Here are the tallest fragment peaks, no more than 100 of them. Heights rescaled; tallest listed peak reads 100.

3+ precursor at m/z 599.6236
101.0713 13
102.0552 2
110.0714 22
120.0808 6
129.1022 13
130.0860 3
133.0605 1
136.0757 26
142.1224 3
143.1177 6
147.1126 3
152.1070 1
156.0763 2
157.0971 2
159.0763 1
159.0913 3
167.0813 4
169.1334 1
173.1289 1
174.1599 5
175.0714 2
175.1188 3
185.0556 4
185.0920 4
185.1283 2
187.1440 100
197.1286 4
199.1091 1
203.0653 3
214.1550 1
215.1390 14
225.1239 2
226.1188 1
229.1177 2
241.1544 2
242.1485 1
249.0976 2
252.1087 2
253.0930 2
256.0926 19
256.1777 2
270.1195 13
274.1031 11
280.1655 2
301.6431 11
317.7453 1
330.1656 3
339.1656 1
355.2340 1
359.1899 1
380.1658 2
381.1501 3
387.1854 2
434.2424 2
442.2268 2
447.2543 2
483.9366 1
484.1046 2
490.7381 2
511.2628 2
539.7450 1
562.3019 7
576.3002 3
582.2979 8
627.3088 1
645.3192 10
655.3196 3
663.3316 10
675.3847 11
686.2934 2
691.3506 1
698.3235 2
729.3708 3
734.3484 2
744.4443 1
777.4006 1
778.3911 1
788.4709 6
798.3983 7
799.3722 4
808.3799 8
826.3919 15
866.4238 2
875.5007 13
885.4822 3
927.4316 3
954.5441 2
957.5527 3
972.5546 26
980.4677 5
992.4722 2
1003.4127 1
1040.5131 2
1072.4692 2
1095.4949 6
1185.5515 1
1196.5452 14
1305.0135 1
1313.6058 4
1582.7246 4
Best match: TIDSALTDGGHFAIQHN
Confidence: 99%
Formula: C77H117N23O27
Error: +0.0 ppm
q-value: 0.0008
Protein match: Vitamin K-dependent protein Z (proz.L, A0A1L8HH14)
Location: 360-376
Peptide ends: one end was not made by the enzyme
Annotated peaks: 101.07 (imm(Q)), 110.07 (imm(H)), 120.08 (imm(F)), 133.06 (y1), 159.08 (internal SA), 175.07 (internal DS-CO), 185.06 (internal DS-H2O), 185.13 (internal AL), 187.14 (a2), 197.13 (b2-H2O), 203.07 (internal DS), 214.16 (internal IQ-CO), 215.14 (b2), 229.12 (internal ID), 242.15 (internal IQ), 252.11 (y2-H2O), 253.09 (y2-NH3), 256.09 (internal DSA-H2O), 270.12 (y2), 274.10 (internal DSA), 330.17 (b3), 380.17 (y3-H2O), 381.15 (y3-NH3), 387.19 (internal IDSA), 490.74 (y9 2+), 511.26 (y4), 582.30 (y5), 655.32 (y12 2+), 729.37 (y6), 734.35 (y14 2+), 866.42 (y7), 980.47 (y9), 1095.49 (y10), 1196.55 (y11), 1582.72 (y15)

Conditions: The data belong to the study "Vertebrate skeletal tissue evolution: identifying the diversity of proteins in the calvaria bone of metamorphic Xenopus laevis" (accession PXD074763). The sample under study is from Xenopus laevis. Stage NF60 calvaria cleaned with collagenase/trypsin and dried, chondroitinase-treated, then extracted sequentially with 4 M guanidine (E1) and 0.5 M EDTA (E2). SP3 cleanup and trypsin digestion, reversed-phase nanoLC on UltiMate 3000 with Q Exactive HF-X, HCD. Conditions of this sample: material: calvaria bone (frontoparietal); time: stage NF60 (metamorphic tadpole). Cleaved with trypsin. MS used: Q Exactive HF-X. Where isotope peaks gave a fragment's charge, it was converted to its singly charged m/z.